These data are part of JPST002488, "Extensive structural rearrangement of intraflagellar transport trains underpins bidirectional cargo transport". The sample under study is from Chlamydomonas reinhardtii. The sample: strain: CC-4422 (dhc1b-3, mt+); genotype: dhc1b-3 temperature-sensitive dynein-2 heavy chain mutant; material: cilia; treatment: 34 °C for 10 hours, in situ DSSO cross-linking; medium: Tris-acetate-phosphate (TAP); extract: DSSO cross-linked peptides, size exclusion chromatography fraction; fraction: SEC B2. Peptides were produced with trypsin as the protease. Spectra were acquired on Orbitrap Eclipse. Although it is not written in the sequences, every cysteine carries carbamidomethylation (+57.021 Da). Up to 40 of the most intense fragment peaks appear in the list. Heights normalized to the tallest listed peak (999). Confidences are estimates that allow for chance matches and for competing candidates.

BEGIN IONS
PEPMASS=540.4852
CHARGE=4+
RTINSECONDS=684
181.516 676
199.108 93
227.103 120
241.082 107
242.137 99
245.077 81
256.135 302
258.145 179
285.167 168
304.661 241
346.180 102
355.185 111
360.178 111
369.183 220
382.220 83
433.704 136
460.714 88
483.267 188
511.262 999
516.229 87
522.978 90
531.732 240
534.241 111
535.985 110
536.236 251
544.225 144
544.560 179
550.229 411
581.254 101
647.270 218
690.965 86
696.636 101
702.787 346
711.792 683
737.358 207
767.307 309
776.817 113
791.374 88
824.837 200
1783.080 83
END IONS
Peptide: AGRPEPEEDEEEEKEEEK (99%)
Molecular formula: C87H135N23O41 | Precursor error: -3.2 ppm | Matched intensity: 74% | Cleavages seen: 10 of 17 | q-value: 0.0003 | Protein match: Flagellar radial spoke protein 1 (RSP1, Q27YU0) | Position in protein: 298-315 | Organism: Chlamydomonas reinhardtii | Measured neutral mass: 2157.912 Da | Order taken from the database: G2-R3, D9-E11, E13-K14, E15-K18
Peak assignments:
199.108 int. PE-CO
227.103 int. PE
245.077 int. ED
256.135 b5 2+
258.145 y2-H2O
285.167 b3
304.661 b6 2+
360.178 b7-H2O 2+
369.183 b7 2+
382.220 b4
433.704 b8 2+
460.714 y7 2+
483.267 a5
511.262 b5
516.229 y4-H2O
534.241 y4
535.985 prec-H2O 4+
536.236 prec-NH3 4+
550.229 y13 3+
647.270 y10 2+
696.636 y17 3+
702.787 y11-H2O 2+
711.792 y11 2+
737.358 b7
767.307 y12-H2O 2+
791.374 y6
824.837 y13 2+